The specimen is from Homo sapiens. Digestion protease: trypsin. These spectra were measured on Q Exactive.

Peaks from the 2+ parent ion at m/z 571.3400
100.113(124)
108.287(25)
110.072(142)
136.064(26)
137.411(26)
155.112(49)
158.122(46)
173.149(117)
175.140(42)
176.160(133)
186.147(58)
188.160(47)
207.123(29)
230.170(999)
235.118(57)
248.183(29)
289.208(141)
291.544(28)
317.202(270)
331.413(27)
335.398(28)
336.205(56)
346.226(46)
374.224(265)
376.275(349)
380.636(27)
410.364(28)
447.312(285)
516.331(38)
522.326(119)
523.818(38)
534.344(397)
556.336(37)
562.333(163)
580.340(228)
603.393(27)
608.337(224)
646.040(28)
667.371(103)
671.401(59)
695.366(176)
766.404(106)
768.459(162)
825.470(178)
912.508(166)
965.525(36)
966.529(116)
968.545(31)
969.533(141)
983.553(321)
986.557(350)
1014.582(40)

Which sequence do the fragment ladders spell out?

The neutral mass is 1140.665 Da for the 2+ precursor at m/z 571.3400.

y ladder from the C-terminus, baseline water + proton = 19.018:
y1 376.275: +357.257 = K(+229.16)
y2 447.312: +71.037 = A
y3 534.344: +87.032 = S
y4 671.401: +137.057 = H
y5 768.459: +97.058 = P
y6 825.470: +57.011 = G
Delta mass, final y ion to intact peptide (MH+): 316.20 = S with the terminal +229.16

b ladder from the N-terminus, baseline proton = 1.007:
b1 317.202: +316.195 = S with the terminal +229.16
b2 374.224: +57.022 = G
b4 608.337: +234.113 = a gap that could be A + Y, or F + S, or H + P
b5 695.366: +87.029 = S
b6 766.404: +71.038 = A
Whole peptide (MH+, less water) minus the last b ion: 357.26 = K(+229.16)

The matching sequence is [+229.1629]-SGPHSAK[+229.1629], which has a calculated mass of 1140.666 Da.

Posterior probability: 0.99
Fragment assignments: y1 376.275 | y2 447.312 | y3 534.344 | y4 671.401 | y4^2+ 336.205 | y5 768.459 | y6 825.470 | b1 317.202 | b2 374.224 | b4 608.337 | b5 695.366 | b6 766.404 | y3-18 516.331 | a1 289.208 | a2 346.226 | a4 580.340 | a5 667.371 | precursor-18^2+ 562.333 | internal PH-28 207.123 | internal PH 235.118 | imm H 110.072 | intact tag 230.170